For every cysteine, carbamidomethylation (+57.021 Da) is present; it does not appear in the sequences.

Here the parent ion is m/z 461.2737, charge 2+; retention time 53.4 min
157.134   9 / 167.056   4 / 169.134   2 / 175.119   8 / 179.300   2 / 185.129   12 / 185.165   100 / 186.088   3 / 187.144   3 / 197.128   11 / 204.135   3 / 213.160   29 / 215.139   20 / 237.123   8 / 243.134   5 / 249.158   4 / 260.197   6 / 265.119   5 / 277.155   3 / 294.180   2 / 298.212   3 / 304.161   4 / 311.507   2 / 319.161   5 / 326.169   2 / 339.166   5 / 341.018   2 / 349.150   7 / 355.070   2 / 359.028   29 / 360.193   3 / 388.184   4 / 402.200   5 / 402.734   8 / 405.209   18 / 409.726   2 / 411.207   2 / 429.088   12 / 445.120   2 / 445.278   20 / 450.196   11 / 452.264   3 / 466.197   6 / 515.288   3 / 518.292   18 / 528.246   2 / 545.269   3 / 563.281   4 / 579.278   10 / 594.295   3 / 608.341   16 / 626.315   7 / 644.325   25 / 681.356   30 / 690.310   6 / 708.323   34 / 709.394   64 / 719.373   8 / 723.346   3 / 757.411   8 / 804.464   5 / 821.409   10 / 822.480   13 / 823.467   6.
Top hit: VLTYGQIK (99%)
Matched intensity: 49%; Backbone bonds with an ion: 5 of 7; Taxon: Aquifex aeolicus; Measured neutral mass: 920.533 Da
Ion assignments: y2 = 260.197 | y4 = 445.278 | y5 = 608.341 | y6 = 709.394 | y7 = 822.480 | b2 = 213.160 | y7-H2O = 804.464 | y7-H2O++ = 402.734 | a2 = 185.165 | p-H2O++ = 452.264 | int(GQ) = 186.088 | int(LT-CO) = 187.144 | int(LT-H2O) = 197.128 | int(LT) = 215.139 | int(TY-CO) = 237.123 | int(TY) = 265.119 | int(YGQ) = 349.150 | int(TYGQ) = 450.196

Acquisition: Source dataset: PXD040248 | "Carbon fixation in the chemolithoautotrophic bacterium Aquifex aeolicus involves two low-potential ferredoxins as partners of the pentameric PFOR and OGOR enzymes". Biological source: Aquifex aeolicus. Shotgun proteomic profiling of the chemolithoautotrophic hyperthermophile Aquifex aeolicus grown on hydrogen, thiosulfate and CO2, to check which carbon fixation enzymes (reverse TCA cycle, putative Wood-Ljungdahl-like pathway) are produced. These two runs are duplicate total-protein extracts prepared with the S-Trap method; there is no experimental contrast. Conditions of this sample: strain: VF5; material: cells; medium: SME mineral medium with H2/CO2 and thiosulfate; time: late exponential phase; extract: soluble fraction. Protein digestion was performed with trypsin. Spectra from Q Exactive, fragmentation method HCD.